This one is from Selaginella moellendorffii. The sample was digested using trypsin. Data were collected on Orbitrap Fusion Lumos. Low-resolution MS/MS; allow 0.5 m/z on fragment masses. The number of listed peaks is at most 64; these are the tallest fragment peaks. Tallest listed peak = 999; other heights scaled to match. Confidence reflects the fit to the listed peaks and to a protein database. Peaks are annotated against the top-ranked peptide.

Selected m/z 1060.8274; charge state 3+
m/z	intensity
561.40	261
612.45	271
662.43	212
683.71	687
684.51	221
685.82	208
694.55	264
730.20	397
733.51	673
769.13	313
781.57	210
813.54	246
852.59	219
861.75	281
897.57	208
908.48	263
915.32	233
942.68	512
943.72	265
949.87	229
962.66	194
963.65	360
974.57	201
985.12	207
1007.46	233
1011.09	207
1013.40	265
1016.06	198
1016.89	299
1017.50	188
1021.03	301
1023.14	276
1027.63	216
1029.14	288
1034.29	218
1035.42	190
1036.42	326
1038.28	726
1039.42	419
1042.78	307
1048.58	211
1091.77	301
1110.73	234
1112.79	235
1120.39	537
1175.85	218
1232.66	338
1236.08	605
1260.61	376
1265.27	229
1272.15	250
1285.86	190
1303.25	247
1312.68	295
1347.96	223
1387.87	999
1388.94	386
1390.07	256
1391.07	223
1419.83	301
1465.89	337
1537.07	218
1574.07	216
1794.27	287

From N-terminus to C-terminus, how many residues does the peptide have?
The peptide has 33 residues.

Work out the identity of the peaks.
561.40,y5
662.43,y6
733.51,y7
861.75,y8
962.66,y9
1091.77,y10
1387.87,y13
694.55,y13^2
730.20,y14^2
1574.07,y15
1036.42,y21^2
1120.39,y23^2
1347.96,y28^2
813.54,b9
942.68,b10
1110.73,b12
1465.89,b16
1537.07,b17
769.13,b17^2
897.57,b20^2
1175.85,y24-H2O^2
1388.94,y13 M+1

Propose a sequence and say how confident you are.
QAGTEAPSAEPAANAVAADAPAQETQATGEAER
Certainty: confident, 99%

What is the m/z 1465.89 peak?
The peak at m/z 1465.89 is b16: the first 16 residues (QAGTEAPSAEPAANAV), charge 1+.

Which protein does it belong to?
HECT-type E3 ubiquitin transferase (UPL1-2, D8SC62), residues 2323 to 2355.